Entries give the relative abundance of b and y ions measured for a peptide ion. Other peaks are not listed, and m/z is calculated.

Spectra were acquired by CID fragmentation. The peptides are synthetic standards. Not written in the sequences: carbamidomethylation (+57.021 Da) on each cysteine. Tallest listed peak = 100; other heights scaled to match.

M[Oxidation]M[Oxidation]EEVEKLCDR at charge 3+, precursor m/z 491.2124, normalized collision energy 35
- 175.119 (10) (y1)
- 225.592 (1) (y3 2+)
- 282.134 (6) (y4 2+)
- 290.146 (2) (y2)
- 295.078 (10) (b2)
- 346.181 (11) (y5 2+)
- 410.703 (14) (y6 2+)
- 424.121 (3) (b3)
- 450.177 (24) (y3)
- 455.188 (13) (b7 2+)
- 460.237 (34) (y7 2+)
- 511.730 (3) (b8 2+)
- 524.758 (79) (y8 2+)
- 553.163 (8) (b4)
- 563.261 (24) (y4)
- 589.280 (100) (y9 2+)
- 591.746 (1) (b9 2+)
- 649.259 (13) (b10 2+)
- 652.232 (5) (b5)
- 662.797 (30) (y10 2+)
- 691.356 (6) (y5)
- 781.274 (10) (b6)
- 820.398 (2) (y6)
- 909.369 (2) (b7)
- 919.467 (1) (y7)
- 1022.453 (1) (b8)

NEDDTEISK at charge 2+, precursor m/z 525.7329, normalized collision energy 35
- 234.145 (9) (y2)
- 244.093 (21) (b2)
- 289.163 (1) (y5 2+)
- 346.677 (1) (y6 2+)
- 347.229 (5) (y3)
- 359.120 (3) (b3)
- 404.190 (1) (y7 2+)
- 468.711 (3) (y8 2+)
- 474.147 (4) (b4)
- 476.271 (4) (y4)
- 575.194 (1) (b5)
- 577.319 (7) (y5)
- 692.346 (13) (y6)
- 704.237 (1) (b6)
- 807.373 (100) (y7)
- 817.321 (5) (b7)
- 904.353 (2) (b8)
- 936.416 (2) (y8)

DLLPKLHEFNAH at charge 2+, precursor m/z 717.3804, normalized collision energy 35
- 227.114 (2) (y2)
- 229.118 (6) (b2)
- 341.157 (2) (y3)
- 342.202 (3) (b3)
- 377.667 (1) (y6 2+)
- 409.250 (1) (b7 2+)
- 434.209 (2) (y7 2+)
- 439.255 (1) (b4)
- 488.225 (8) (y4)
- 498.257 (3) (y8 2+)
- 546.783 (100) (y9 2+)
- 567.350 (1) (b5)
- 603.325 (16) (y10 2+)
- 604.327 (9) (b10 2+)
- 617.268 (9) (y5)
- 639.846 (3) (b11 2+)
- 659.867 (25) (y11 2+)
- 680.434 (11) (b6)
- 754.327 (17) (y6)
- 817.493 (5) (b7)
- 867.411 (14) (y7)
- 946.536 (5) (b8)
- 995.506 (4) (y8)
- 1092.558 (39) (y9)
- 1093.604 (18) (b9)
- 1205.643 (1) (y10)
- 1207.647 (4) (b10)
- 1278.684 (19) (b11)
- 1318.727 (1) (y11)

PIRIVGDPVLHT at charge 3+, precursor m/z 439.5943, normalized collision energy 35
- 184.126 (1) (b3 2+)
- 211.144 (3) (b2)
- 235.142 (1) (y4 2+)
- 240.668 (4) (b4 2+)
- 257.124 (6) (y2)
- 283.668 (45) (y5 2+)
- 290.202 (18) (b5 2+)
- 318.713 (2) (b6 2+)
- 341.182 (5) (y6 2+)
- 367.245 (6) (b3)
- 370.208 (7) (y3)
- 376.227 (100) (b7 2+)
- 419.227 (21) (y8 2+)
- 424.753 (6) (b8 2+)
- 469.277 (6) (y4)
- 474.287 (11) (b9 2+)
- 475.769 (1) (y9 2+)
- 480.329 (5) (b4)
- 530.829 (7) (b10 2+)
- 553.819 (12) (y10 2+)
- 566.330 (49) (y5)
- 579.398 (7) (b5)
- 599.359 (6) (b11 2+)
- 610.362 (15) (y11 2+)
- 636.419 (6) (b6)
- 681.357 (2) (y6)
- 738.378 (7) (y7)
- 751.446 (32) (b7)
- 837.446 (1) (y8)
- 848.499 (2) (b8)
- 947.567 (5) (b9)
- 950.531 (1) (y9)
- 1060.651 (1) (b10)

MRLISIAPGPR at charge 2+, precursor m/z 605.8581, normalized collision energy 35
- 175.119 (2) (y1)
- 249.145 (1) (y5 2+)
- 272.172 (8) (y2)
- 288.149 (22) (b2)
- 329.193 (4) (y3)
- 349.203 (2) (y7 2+)
- 393.239 (3) (b7 2+)
- 401.233 (5) (b3)
- 405.745 (1) (y8 2+)
- 426.246 (37) (y4)
- 462.287 (2) (y9 2+)
- 470.276 (2) (b9 2+)
- 497.283 (32) (y5)
- 514.317 (8) (b4)
- 540.338 (11) (y10 2+)
- 601.349 (1) (b5)
- 610.367 (3) (y6)
- 697.399 (62) (y7)
- 714.433 (17) (b6)
- 785.470 (100) (b7)
- 810.483 (45) (y8)
- 882.523 (2) (b8)
- 923.567 (83) (y9)
- 939.544 (17) (b9)
- 1036.597 (6) (b10)
- 1079.668 (1) (y10)

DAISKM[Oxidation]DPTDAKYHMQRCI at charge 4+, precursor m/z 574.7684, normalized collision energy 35
- 187.071 (15) (b2)
- 258.145 (2) (b5 2+)
- 282.135 (2) (y6 3+)
- 292.133 (2) (y2)
- 300.155 (13) (b3)
- 336.490 (1) (y7 3+)
- 354.170 (8) (y5 2+)
- 379.188 (1) (y8 3+)
- 387.187 (5) (b4)
- 389.176 (4) (b7 2+)
- 402.867 (31) (y9 3+)
- 422.699 (5) (y6 2+)
- 430.540 (5) (b12 3+)
- 437.702 (4) (b8 2+)
- 441.210 (10) (y10 3+)
- 448.234 (6) (y3)
- 488.226 (10) (b9 2+)
- 504.231 (16) (y7 2+)
- 515.282 (5) (b5)
- 530.580 (23) (b14 3+)
- 545.585 (8) (y13 3+)
- 568.279 (1) (y8 2+)
- 576.292 (1) (y4)
- 581.258 (1) (b11 2+)
- 594.597 (10) (y14 3+)
- 603.797 (27) (y9 2+)
- 616.947 (9) (b16 3+)
- 637.295 (41) (y15 3+)
- 645.306 (28) (b12 2+)
- 661.311 (96) (y10 2+)
- 662.318 (38) (b6)
- 668.980 (6) (b17 3+)
- 707.333 (14) (y5)
- 711.834 (26) (y11 2+)
- 722.324 (10) (b18 3+)
- 726.837 (3) (b13 2+)
- 760.361 (65) (y12 2+)
- 777.345 (100) (b7)
- 795.367 (18) (b14 2+)
- 817.874 (14) (y13 2+)
- 844.392 (7) (y6)
- 874.398 (2) (b8)
- 891.392 (21) (y14 2+)
- 924.916 (1) (b16 2+)
- 955.440 (1) (y15 2+)
- 975.445 (1) (b9)
- 998.956 (1) (y16 2+)
- 1007.455 (3) (y7)
- 1090.472 (3) (b10)
- 1135.550 (1) (y8)
- 1161.509 (1) (b11)
- 1206.587 (1) (y9)

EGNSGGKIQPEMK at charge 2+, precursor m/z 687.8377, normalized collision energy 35
- 278.153 (34) (y2)
- 301.114 (2) (b3)
- 372.188 (1) (b8 2+)
- 373.199 (1) (y6 2+)
- 388.146 (2) (b4)
- 407.196 (2) (y3)
- 436.217 (1) (b9 2+)
- 437.247 (1) (y7 2+)
- 445.168 (1) (b5)
- 465.758 (1) (y8 2+)
- 494.268 (3) (y9 2+)
- 502.189 (1) (b6)
- 504.249 (100) (y4)
- 537.784 (15) (y10 2+)
- 549.265 (4) (b11 2+)
- 594.806 (17) (y11 2+)
- 614.785 (17) (b12 2+)
- 623.316 (38) (y12 2+)
- 630.284 (6) (b7)
- 632.307 (17) (y5)
- 743.368 (13) (b8)
- 745.391 (27) (y6)
- 871.427 (44) (b9)
- 873.486 (12) (y7)
- 930.508 (12) (y8)
- 968.480 (3) (b10)
- 987.529 (21) (y9)
- 1074.561 (7) (y10)
- 1097.522 (31) (b11)
- 1188.604 (1) (y11)
- 1228.563 (11) (b12)
- 1245.626 (1) (y12)

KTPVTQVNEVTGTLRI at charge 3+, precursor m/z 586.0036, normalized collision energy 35
- 164.105 (1) (b3 2+)
- 201.147 (2) (y3 2+)
- 230.150 (6) (b2)
- 264.163 (1) (b5 2+)
- 280.182 (2) (y5 2+)
- 288.203 (5) (y2)
- 327.203 (4) (b3)
- 328.192 (2) (b6 2+)
- 330.706 (9) (y6 2+)
- 377.727 (3) (b7 2+)
- 380.240 (7) (y7 2+)
- 401.287 (11) (y3)
- 426.271 (12) (b4)
- 434.748 (5) (b8 2+)
- 499.269 (51) (b9 2+)
- 502.335 (19) (y4)
- 527.319 (11) (b5)
- 548.803 (73) (b10 2+)
- 551.317 (12) (y10 2+)
- 559.356 (86) (y5)
- 599.327 (41) (b11 2+)
- 615.346 (6) (y11 2+)
- 627.838 (10) (b12 2+)
- 655.377 (9) (b6)
- 660.404 (100) (y6)
- 665.870 (11) (y12 2+)
- 678.362 (10) (b13 2+)
- 715.404 (4) (y13 2+)
- 734.904 (8) (b14 2+)
- 754.446 (18) (b7)
- 759.472 (18) (y7)
- 763.930 (14) (y14 2+)
- 812.954 (54) (b15 2+)
- 814.454 (20) (y15 2+)
- 868.489 (6) (b8)
- 888.515 (4) (y8)
- 997.531 (13) (b9)
- 1002.558 (3) (y9)
- 1096.600 (9) (b10)
- 1101.626 (1) (y10)
- 1197.647 (1) (b11)
- 1229.685 (1) (y11)
- 1355.717 (1) (b13)

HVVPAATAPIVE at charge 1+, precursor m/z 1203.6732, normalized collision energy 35
- 336.203 (1) (b3)
- 360.213 (1) (y3)
- 433.256 (1) (b4)
- 457.266 (12) (y4)
- 504.293 (4) (b5)
- 528.303 (2) (y5)
- 575.330 (8) (b6)
- 629.350 (1) (y6)
- 676.378 (11) (b7)
- 700.388 (1) (y7)
- 747.415 (76) (b8)
- 771.425 (1) (y8)
- 844.468 (3) (b9)
- 868.477 (52) (y9)
- 957.552 (29) (b10)
- 967.546 (17) (y10)
- 1056.620 (100) (b11)
- 1066.614 (1) (y11)

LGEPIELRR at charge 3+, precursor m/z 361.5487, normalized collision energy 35
- 166.114 (1) (y2 2+)
- 171.113 (8) (b2)
- 175.119 (1) (y1)
- 222.656 (5) (y3 2+)
- 287.177 (2) (y4 2+)
- 300.155 (5) (b3)
- 331.220 (1) (y2)
- 343.719 (1) (y5 2+)
- 392.245 (48) (y6 2+)
- 397.208 (1) (b4)
- 444.304 (1) (y3)
- 454.764 (1) (b8 2+)
- 456.767 (34) (y7 2+)
- 485.277 (100) (y8 2+)
- 510.292 (1) (b5)
- 573.347 (1) (y4)
- 639.335 (1) (b6)
- 686.431 (1) (y5)